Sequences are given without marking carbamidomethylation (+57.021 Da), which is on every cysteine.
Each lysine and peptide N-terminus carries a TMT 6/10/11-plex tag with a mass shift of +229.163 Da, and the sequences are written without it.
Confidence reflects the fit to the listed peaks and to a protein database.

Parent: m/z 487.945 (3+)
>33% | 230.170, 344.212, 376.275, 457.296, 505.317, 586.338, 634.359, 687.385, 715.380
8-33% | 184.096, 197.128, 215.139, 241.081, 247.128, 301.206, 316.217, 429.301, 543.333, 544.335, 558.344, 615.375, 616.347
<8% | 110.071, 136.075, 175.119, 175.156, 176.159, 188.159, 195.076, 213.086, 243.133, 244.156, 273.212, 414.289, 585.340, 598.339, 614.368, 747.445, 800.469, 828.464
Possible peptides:
  NLEELEEK, 99%
Mods: only the fixed ones
Monoisotopic mass: 1460.8128 Da
Cleavages seen: 7 of 7
Organism: Homo sapiens
Observed mass: 1460.813 Da
Order taken from the database: none
Fragment matches:
internal-LE-CO: 215.139
cleaved tag: 230.170
internal-LE: 243.133
y2-H2O++: 244.156
a1+: 316.217
b1+: 344.212
y1+: 376.275
a2+: 429.301
b2+: 457.296
y2+: 505.317
a3+: 558.344
b3+: 586.338
y3-H2O+: 616.347
y3+: 634.359
a4+: 687.385
b4+: 715.380
y4+: 747.445
a5+: 800.469
b5+: 828.464

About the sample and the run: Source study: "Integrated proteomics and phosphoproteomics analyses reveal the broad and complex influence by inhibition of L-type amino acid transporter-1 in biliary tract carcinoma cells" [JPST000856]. Sample organism: Homo sapiens. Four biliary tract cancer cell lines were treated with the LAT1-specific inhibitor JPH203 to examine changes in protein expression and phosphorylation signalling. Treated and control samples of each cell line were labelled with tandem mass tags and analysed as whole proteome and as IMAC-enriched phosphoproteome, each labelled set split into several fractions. Sample conditions: strain: KKU-213; material: biliary tract cancer cells; extract: whole proteome. The enzyme used for digestion was trypsin. The instrument in this experiment was Q Exactive.